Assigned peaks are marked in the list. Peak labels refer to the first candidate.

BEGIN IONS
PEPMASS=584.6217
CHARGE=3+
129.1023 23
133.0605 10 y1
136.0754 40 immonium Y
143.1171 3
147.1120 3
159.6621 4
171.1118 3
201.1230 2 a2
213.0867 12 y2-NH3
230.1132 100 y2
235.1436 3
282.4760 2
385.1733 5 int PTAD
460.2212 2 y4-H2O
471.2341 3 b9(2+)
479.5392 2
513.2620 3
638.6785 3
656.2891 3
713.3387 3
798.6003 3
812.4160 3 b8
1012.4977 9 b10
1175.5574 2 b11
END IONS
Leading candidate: VEKPTADAEAYVFTPN
Confidence in the match: 0.90
Modifications: none; Elemental formula: C79H118N18O27; Calculated mass: 1750.8414 Da; Precursor mass error: +1.1 ppm; Matched intensity: 77%; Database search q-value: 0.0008; Species: Homo sapiens; Measured neutral mass: 1750.843 Da; Peptide ends: one end was not made by the enzyme

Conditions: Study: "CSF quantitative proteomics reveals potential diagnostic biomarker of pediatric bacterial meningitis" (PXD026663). Sample organism: Homo sapiens. The sample: material: cerebrospinal fluid. Peptides were generated by digestion with trypsin. Run on Q Exactive. The software merged each recognised isotope cluster into one peak at charge 1.